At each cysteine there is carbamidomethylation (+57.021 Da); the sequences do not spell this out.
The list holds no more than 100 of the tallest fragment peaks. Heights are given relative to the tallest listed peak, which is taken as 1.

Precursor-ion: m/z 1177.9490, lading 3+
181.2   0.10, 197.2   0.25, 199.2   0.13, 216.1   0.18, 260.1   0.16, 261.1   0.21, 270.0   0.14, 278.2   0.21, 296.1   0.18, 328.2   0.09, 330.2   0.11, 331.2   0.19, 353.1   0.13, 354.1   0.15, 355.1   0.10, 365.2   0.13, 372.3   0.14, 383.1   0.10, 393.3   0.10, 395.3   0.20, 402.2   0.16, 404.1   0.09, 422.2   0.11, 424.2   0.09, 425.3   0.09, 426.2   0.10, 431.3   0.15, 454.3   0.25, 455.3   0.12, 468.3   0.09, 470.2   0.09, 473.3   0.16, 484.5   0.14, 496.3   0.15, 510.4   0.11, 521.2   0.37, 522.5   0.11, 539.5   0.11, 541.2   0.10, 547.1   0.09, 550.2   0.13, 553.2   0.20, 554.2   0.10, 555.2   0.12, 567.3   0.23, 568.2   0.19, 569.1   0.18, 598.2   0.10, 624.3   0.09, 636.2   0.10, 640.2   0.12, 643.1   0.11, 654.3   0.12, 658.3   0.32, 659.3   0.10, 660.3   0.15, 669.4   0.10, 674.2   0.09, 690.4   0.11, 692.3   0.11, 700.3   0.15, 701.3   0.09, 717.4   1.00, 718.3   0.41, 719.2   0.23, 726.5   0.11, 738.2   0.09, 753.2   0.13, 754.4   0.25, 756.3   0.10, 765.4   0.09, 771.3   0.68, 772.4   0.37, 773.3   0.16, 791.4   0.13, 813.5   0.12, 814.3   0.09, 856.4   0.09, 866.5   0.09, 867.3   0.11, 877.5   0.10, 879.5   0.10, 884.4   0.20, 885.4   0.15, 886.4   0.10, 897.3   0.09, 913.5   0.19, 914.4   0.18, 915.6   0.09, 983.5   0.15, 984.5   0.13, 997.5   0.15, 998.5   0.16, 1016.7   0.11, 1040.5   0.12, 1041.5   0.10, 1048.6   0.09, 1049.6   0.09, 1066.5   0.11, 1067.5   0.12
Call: AMQAAGQIPATALLPTMTPDGLAVTPTPVPVVGSQM
Certainty: strong, 90%
PTMs: none
Molecular formula: C155H259N39O48S3
Theoretical neutral mass: 3530.8187 Da
Precursor mass error: +1.8 ppm
Matched intensity: 36%
Bond coverage: 12 of 35
Species: Mus musculus
Peptide ends: one end was not made by the enzyme
Stretches of unproven order: A1-Q3, G6-Q7, P9-T11, A12-T27, P28-V29, P30-V31, Q35-M36
Ions assigned: 717.4 is y7; 771.3 is b8; 718.3 is y7+i; 521.2 is y5; 772.4 is b8+i; 658.3 is b7; 754.4 is b8-NH3; 278.2 is y2; 261.1 is y2-NH3; 913.5 is y9; 331.2 is b3; 260.1 is y2-H2O; 473.3 is b5; 402.2 is b4; 997.5 is y10-NH3; 700.3 is y7-NH3; 365.2 is y3; 1040.5 is b11; 422.2 is y4; 659.3 is b7+i; 1041.5 is b11+i

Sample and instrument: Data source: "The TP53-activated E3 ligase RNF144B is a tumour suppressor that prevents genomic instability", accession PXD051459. Taxonomy: Mus musculus. GFP-sorted MEFs lysed in 6 M urea/200 mM ammonium bicarbonate, sonicated, digested with trypsin and Lys-C; 2 µg analysed label-free by LC-MS/MS with a 90 min gradient on an Orbitrap Eclipse; Proteome Discoverer/Mascot search. Conditions of this sample: material: oncogene-expressing (E1A, HRas G12V) mouse embryonic fibroblasts; genotype: Rnf144b knockdown (shRNA); medium: DMEM with 10% FBS. The protease here was trypsin. The instrument in this experiment was Orbitrap Eclipse; ions were fragmented by HCD. Fragment m/z values are accurate only to about 0.5.